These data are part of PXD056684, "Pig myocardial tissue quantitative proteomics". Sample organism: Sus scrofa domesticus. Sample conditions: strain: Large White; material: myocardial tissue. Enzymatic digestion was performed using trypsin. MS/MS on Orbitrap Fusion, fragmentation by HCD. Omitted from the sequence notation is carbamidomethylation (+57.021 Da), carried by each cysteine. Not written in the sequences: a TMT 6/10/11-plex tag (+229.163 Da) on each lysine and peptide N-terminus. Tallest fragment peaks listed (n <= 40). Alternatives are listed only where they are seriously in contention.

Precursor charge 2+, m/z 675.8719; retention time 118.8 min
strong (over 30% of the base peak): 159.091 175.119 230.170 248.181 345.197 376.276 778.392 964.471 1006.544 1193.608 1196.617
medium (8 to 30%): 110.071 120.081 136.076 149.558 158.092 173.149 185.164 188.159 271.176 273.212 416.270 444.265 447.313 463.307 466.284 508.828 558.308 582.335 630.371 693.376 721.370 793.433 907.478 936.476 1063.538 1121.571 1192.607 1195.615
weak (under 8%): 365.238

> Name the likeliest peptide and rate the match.
DVNYGWVIR
Match probability: 99%
Runners-up: none

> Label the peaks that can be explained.
175.119: y1 | 630.371: y5 | 793.433: y6 | 907.478: y7 | 1006.544: y8 | 345.197: b1 | 444.265: b2 | 558.308: b3 | 721.370: b4 | 778.392: b5 | 964.471: b6 | 1063.538: b7 | 158.092: y1-NH3 | 271.176: y2-NH3 | 416.270: a2 | 693.376: a4 | 936.476: a6 | 136.076: imm(Y) | 159.091: imm(W) | 230.170: tag ion